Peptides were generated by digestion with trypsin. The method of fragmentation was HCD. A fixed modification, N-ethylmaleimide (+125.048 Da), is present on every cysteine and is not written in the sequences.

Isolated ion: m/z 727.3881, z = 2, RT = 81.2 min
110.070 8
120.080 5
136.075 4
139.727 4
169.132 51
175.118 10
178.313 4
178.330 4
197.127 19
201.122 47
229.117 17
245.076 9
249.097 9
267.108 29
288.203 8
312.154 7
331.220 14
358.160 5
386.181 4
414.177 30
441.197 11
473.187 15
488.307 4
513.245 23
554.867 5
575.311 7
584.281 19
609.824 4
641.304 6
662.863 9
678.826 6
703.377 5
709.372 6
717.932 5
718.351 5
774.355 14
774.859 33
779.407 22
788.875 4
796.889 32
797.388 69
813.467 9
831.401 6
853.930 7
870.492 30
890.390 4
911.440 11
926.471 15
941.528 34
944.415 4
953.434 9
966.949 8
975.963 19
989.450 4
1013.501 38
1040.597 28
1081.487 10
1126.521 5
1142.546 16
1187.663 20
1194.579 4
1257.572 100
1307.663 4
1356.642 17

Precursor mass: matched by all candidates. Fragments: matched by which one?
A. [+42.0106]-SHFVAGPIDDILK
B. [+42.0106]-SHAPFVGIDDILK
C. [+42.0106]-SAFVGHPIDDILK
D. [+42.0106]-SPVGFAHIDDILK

Choice A ([+42.0106]-SHFVAGPIDDILK). Tally of matched b and y ions: 15 for A, 7 for B, 7 for C and 5 for D.

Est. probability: 0.99
Ion assignments:
m/z 110.070: imm(H)
m/z 120.080: imm(F)
m/z 249.097: b2-H2O
m/z 267.108: b2
m/z 312.154: b6-H2O++
m/z 386.181: a3
m/z 414.177: b3
m/z 441.197: internal-PIDD
m/z 488.307: y4
m/z 513.245: b4
m/z 584.281: b5
m/z 641.304: b6
m/z 662.863: y12++
m/z 813.467: y7
m/z 870.492: y8
m/z 941.528: y9
m/z 1040.597: y10
m/z 1081.487: b10
m/z 1187.663: y11
m/z 1194.579: b11
m/z 1307.663: b12